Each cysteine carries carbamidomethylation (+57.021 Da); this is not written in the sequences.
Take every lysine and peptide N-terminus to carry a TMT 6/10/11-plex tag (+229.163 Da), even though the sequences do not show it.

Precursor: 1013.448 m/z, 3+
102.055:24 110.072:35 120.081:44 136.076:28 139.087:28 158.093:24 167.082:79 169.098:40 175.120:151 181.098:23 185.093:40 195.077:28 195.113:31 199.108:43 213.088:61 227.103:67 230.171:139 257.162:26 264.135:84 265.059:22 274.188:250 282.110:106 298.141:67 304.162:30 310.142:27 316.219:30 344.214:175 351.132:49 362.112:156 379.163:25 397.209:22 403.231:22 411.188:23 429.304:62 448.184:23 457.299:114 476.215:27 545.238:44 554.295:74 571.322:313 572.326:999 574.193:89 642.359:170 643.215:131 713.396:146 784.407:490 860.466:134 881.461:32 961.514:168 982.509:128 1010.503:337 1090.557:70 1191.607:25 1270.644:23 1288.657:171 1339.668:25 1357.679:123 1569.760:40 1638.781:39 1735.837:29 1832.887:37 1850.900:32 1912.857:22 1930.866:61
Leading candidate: NLDPDPEPPS(+79.97)PDS(+79.97)PTETFAAPAEVR
Confidence: 99%
Mods: phosphorylation on S10 and phosphorylation on S13; Bond coverage: 17 of 24; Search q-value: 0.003; Protein: Spindlin interactor and repressor of chromatin-binding protein (SPINDOC, Q9BUA3); Species: Homo sapiens; Observed mass: 3037.322 Da; Stretches of unproven order: P4-D5, P8-S13, P21-A22
Assignments: [(175.120, "y1 +R"), (274.188, "y2 +V"), (403.231, "y3 +E"), (571.322, "y5 +PA"), (642.359, "y6 +A"), (713.396, "y7 +A"), (860.466, "y8 +F"), (961.514, "y9 +T"), (1090.557, "y10 +E"), (1191.607, "y11 +T"), (1288.657, "y12 +P"), (344.214, "b1 +N"), (457.299, "b2 +L"), (572.326, "b3 +D"), (784.407, "b5 +PD"), (881.461, "b6 +P"), (1010.503, "b7 +E"), (158.093, "y1-NH3"), (257.162, "y2-NH3"), (554.295, "y5-NH3"), (1270.644, "y12-H2O"), (1357.679, "y13-H3PO4"), (1569.760, "y15-H3PO4"), (1930.866, "y18-H3PO4"), (316.219, "a1"), (429.304, "a2"), (982.509, "a7"), (169.098, "int. AP"), (181.098, "int. PT-H2O"), (185.093, "int. DP-CO"), (195.113, "int. PP"), (199.108, "int. PT"), (213.088, "int. DP"), (227.103, "int. PE"), (265.059, "int. PS(+79.97)"), (298.141, "int. PAE"), (310.142, "int. PDP"), (362.112, "int. PPS(+79.97)"), (397.209, "int. PAEV"), (574.193, "int. PPS(+79.97)PD"), (102.055, "E immonium"), (120.081, "F immonium"), (230.171, "cleaved tag")]

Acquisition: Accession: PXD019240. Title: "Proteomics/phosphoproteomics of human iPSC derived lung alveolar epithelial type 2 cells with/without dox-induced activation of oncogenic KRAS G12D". organism=Homo sapiens. Conditions of this sample: strain: iPSC line with NKX2-1 GFP and SFTPC tdTomato reporters; material: iPSC-derived alveolar epithelial type 2 cells; genotype: doxycycline-inducible KRAS G12D in AAVS1; extract: phosphopeptide enrichment; tmt mix: doxycycline vs vehicle. Proteolytic enzyme: trypsin. MS instrument: Q Exactive HF-X. Peaks come from MaxQuant's processed lists, in which most multiply charged fragments are given as 1+.